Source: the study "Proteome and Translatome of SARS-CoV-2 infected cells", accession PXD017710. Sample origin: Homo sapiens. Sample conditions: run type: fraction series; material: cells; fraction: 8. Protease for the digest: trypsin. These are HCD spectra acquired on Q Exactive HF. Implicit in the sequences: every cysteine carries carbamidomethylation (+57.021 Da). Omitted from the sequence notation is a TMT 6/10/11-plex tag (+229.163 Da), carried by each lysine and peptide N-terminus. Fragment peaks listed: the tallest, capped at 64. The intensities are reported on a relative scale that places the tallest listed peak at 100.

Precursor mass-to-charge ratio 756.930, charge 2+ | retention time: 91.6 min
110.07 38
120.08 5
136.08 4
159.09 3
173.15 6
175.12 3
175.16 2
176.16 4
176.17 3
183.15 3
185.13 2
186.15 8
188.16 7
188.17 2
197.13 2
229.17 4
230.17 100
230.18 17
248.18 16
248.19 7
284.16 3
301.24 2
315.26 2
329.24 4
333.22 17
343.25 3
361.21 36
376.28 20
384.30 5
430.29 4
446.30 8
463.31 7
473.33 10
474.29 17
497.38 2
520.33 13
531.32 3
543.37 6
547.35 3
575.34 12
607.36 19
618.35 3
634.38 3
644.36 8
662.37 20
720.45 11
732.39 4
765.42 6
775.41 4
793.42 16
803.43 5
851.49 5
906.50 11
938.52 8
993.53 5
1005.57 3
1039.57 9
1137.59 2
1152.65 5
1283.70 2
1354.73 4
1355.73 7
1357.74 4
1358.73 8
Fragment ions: 376.28: y1, 463.31: y2, 520.33: y3, 607.36: y4, 720.45: y5, 851.49: y6, 938.52: y7, 1039.57: y8, 1152.65: y9, 361.21: b1, 474.29: b2, 575.34: b3, 662.37: b4, 793.42: b5, 906.50: b6, 993.53: b7, 1137.59: b9, 644.36: b4-H2O, 775.41: b5-H2O, 333.22: a1, 446.30: a2, 547.35: a3, 634.38: a4, 765.42: a5, 230.17: whole tag
Shortlist:
#1 MLTSMLSGSK, secure, 99%
PTMs: only the fixed ones
Intensity explained: 62%
Cleavages seen: 9 of 9
Source protein: Pseudouridylate synthase TRUB1 (TRUB1, Q8WWH5)
Precursor neutral mass: 1511.845 Da